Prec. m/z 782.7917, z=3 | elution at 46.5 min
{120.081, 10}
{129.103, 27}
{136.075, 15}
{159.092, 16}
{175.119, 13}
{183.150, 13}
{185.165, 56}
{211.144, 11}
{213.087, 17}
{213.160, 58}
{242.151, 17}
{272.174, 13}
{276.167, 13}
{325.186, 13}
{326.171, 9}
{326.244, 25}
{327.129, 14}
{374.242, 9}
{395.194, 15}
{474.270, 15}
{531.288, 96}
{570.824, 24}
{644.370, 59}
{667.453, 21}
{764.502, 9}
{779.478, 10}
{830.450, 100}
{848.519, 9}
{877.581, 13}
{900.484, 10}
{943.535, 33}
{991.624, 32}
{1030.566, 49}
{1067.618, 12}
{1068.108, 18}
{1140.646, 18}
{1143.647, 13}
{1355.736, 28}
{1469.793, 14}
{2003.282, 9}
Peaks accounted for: imm. W (159.092), y1 (175.119), internal PI-CO (183.150), a2 (185.165), internal PI (211.144), internal PD (213.087), b2 (213.160), internal NPI (325.186), internal PDL (326.171), b3 (326.244), internal NPD (327.129), b7-NH3++ (374.242), y4 (474.270), y5 (531.288), y6 (644.370), b6 (667.453), b7 (764.502), y7 (830.450), b8 (877.581), y8 (943.535), b9 (991.624), y9 (1030.566), y19++ (1067.618), y10 (1143.647), y12 (1355.736), y13 (1469.793)
ID: IVLVKNPINPDLSLWLGGIER - 99%
Molecular formula: C109H180N28O29 | Calculated monoisotopic mass: 2345.3471 Da | Bonds covered: 14 of 20 | Protein: chorismate mutase (Celly_1986, F0RDP7) | Location: 132-152 | Species: Cellulophaga lytica | Observed mass: 2345.353 Da | Residues whose order the peaks leave open: I1-V2, V4-N6, P10-D11, G18-E20

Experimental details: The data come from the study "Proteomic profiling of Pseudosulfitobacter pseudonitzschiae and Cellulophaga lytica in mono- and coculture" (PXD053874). The study's record names Cellulophaga lytica and Pseudosulfitobacter pseudonitzschiae. Conditions of this sample: material: cells from agar colonies; medium: RMAR agar (1.2% agar). The protease here was trypsin. The peptide ions were fragmented by HCD; the mass spectrometer was Orbitrap Exploris 480.